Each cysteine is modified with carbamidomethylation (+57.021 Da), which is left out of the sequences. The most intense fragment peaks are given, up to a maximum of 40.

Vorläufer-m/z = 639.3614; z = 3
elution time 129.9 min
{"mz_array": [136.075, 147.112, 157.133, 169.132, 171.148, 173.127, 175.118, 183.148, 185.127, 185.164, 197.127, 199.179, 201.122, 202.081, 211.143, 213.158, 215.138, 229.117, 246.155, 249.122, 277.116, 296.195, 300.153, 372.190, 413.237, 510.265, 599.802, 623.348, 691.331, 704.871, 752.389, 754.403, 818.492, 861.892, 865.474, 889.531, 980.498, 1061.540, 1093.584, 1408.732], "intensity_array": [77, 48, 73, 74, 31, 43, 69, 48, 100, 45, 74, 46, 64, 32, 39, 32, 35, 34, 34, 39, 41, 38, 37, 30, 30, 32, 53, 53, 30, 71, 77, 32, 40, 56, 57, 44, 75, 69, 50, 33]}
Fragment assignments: y1 (175.118), y9 (1061.540), y10²⁺ (599.802), y12 (1408.732), y12²⁺ (704.871), y13²⁺ (754.403), b2 (211.143), a2 (183.148), PVV internal (296.195)
Candidates, best first:
#1 LPVVVPLHSLDEETLVR [90%]
Modifications: none; Elemental formula: C87H146N22O26; Precursor error: -8.1 ppm; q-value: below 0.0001; From protein: ATP-dependent clpX-like chaperone, mitochondrial (CLPX, A0A671V6I4); Position in protein: 513-529; Taxon: Sparus aurata; Observed mass: 1915.062 Da; Residues the ladder does not order: L1-P2, P6-L7, S9-V16

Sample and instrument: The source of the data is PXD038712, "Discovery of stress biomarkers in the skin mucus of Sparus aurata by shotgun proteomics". Taxonomy: Sparus aurata. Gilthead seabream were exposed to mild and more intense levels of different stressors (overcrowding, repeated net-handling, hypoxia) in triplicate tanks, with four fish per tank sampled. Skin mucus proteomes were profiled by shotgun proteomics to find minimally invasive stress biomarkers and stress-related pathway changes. Conditions of this sample: material: skin mucus; treatment: hypoxia. Peptides were produced with trypsin as the protease. Instrument for these spectra: Q Exactive.